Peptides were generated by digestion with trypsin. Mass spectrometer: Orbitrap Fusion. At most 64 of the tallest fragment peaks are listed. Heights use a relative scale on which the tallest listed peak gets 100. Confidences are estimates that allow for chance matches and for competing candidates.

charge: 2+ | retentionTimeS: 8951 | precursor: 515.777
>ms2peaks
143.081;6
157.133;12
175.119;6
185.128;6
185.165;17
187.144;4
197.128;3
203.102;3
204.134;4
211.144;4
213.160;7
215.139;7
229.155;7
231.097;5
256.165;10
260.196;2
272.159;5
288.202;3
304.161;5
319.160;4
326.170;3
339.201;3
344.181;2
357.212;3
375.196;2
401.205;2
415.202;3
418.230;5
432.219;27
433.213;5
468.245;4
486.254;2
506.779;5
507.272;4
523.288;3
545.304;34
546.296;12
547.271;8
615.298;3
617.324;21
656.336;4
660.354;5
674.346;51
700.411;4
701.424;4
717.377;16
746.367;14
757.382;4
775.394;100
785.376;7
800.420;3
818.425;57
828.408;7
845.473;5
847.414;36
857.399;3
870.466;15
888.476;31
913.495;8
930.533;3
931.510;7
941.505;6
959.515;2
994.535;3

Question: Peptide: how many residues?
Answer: Length: 10 residues.

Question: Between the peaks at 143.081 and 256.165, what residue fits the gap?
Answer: Observed difference: 113.084. Matching residue: leucine or isoleucine (L/I). Residue mass: 113.084.

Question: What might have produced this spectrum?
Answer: AALTELGAER
Match probability: 90%
Other contenders: nothing close

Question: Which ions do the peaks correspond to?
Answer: 143.081 [b2], 157.133 [int. AL-CO], 175.119 [y1], 185.128 [int. AL], 187.144 [int. LT-CO], 197.128 [int. LT-H2O], 203.102 [int. TE-CO], 215.139 [int. LT], 231.097 [int. TE], 256.165 [b3], 304.161 [y2], 326.170 [int. LTE-H2O], 339.201 [b4-H2O], 344.181 [int. LTE], 357.212 [b4], 375.196 [y3], 401.205 [int. TELG], 432.219 [y4], 468.245 [b5-H2O], 486.254 [b5], 506.779 [prec-H2O++], 507.272 [prec-NH3++], 545.304 [y5], 656.336 [y6-H2O], 674.346 [y6], 757.382 [y7-H2O], 775.394 [y7], 870.466 [y8-H2O], 888.476 [y8], 941.505 [y9-H2O], 959.515 [y9]

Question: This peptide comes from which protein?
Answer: Adenine deaminase (APY09_06525, A0A0V8RT02), residues 212 to 221; the same sequence is also encoded elsewhere (other genes: 1).